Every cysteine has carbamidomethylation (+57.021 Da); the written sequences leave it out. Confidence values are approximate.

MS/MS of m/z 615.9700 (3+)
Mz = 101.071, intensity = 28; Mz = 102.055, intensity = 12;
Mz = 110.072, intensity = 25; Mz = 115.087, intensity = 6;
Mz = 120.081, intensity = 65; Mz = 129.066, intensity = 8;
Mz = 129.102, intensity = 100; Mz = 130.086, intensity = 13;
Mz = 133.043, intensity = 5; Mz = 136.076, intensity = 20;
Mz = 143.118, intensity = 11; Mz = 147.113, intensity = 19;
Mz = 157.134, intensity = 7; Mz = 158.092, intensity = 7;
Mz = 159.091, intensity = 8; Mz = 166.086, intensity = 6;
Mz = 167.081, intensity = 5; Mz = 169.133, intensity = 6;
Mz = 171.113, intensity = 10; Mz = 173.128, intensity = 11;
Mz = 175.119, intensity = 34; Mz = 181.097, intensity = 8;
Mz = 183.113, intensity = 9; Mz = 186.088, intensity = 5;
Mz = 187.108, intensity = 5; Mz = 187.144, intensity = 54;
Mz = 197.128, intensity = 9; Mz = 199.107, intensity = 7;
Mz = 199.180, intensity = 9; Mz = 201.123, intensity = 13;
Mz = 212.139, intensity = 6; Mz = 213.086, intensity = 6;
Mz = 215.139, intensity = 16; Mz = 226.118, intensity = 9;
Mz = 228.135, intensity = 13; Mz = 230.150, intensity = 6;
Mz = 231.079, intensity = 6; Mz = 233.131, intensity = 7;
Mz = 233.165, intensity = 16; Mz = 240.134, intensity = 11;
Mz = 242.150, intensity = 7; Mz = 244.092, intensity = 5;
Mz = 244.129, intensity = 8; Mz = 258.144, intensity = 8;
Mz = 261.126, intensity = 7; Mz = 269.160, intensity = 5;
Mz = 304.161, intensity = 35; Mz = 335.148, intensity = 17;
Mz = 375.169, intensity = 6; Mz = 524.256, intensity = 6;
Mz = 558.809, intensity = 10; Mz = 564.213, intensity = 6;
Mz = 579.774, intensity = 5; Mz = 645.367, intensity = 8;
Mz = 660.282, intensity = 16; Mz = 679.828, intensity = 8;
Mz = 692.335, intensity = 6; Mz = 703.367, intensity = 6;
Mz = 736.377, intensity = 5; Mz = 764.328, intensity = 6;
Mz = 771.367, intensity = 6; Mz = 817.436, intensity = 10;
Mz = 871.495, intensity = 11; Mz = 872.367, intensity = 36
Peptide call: AGVM[+15.9949]LTVGTKPDGSPDER
Est. probability: 99%
Chemical formula: C76H128N22O29S | Calculated monoisotopic mass: 1844.8938 Da | Error: -3.1 ppm | Bond coverage: 9 of 17 | From protein: Transient receptor potential cation channel subfamily V member 2 (TRPV2, Q9Y5S1) | Location: 684-701 | Species: Homo sapiens
Fragment annotation:
872.367 y8
304.161 y2
175.119 y1
101.071 a2
660.282 y6
228.135 b3
102.055 immonium E
240.134 internal-TVG-H2O
258.144 internal-TVG
129.066 b2
679.828 y13^2+
158.092 y1-NH3
375.169 b4
736.377 y14^2+
579.774 y11^2+

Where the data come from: Species: Homo sapiens. Sample details: material: peripheral blood mononuclear cells; treatment: inflammatory stimulation; extract: cytoplasmic protein fraction; method: Q Exactive, shotgun LC-MS/MS. The protease here was trypsin. Which fragmentation method? HCD.